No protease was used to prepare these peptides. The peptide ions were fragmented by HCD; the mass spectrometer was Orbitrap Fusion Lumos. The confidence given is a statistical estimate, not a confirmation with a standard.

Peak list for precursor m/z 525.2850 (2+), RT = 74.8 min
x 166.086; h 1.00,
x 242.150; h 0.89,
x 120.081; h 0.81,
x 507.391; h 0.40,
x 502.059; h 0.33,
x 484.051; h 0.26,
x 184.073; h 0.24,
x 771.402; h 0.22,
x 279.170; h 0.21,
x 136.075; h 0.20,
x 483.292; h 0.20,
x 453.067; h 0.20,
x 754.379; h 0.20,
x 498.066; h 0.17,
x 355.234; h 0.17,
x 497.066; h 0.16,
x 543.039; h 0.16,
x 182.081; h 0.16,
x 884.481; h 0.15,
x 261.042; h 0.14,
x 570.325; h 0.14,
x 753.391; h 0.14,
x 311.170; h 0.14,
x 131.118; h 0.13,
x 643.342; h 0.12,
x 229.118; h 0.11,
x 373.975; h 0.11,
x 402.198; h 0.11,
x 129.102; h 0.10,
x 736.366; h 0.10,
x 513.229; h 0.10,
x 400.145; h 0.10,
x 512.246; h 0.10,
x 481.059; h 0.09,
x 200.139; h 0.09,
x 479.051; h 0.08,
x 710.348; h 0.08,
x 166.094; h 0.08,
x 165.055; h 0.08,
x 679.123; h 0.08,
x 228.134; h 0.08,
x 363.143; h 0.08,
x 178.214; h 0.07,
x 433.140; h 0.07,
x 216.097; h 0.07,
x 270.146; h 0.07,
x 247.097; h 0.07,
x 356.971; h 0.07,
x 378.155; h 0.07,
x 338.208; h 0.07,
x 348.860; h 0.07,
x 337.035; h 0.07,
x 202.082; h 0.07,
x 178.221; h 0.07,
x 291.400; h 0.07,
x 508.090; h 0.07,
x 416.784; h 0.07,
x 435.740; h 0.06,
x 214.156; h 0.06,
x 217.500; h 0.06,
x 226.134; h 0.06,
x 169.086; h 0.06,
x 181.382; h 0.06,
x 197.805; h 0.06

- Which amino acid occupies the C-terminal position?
  F = phenylalanine.

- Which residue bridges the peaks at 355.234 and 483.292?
  For a gap of 128.058, the match is glutamine (Q), with residue mass 128.059.

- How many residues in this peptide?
  Number of residues: 9.

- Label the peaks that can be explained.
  [(120.081, "imm. F"), (166.086, "y1+"), (184.073, "internal SN-H2O"), (200.139, "internal NL-CO"), (202.082, "internal SN"), (214.156, "a2+"), (216.097, "internal QS"), (228.134, "internal NL"), (242.150, "b2+"), (279.170, "y2+"), (338.208, "b3-NH3+"), (355.234, "b3+"), (402.198, "internal SSNL"), (483.292, "b4+"), (570.325, "b5+"), (753.391, "b7-H2O+"), (754.379, "b7-NH3+"), (771.402, "b7+"), (884.481, "b8+")]

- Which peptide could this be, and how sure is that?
  LQIQSSNLF (almost certain, 99%)

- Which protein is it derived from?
  Integrin alpha-V (ITGAV, P06756), residues 745 to 753.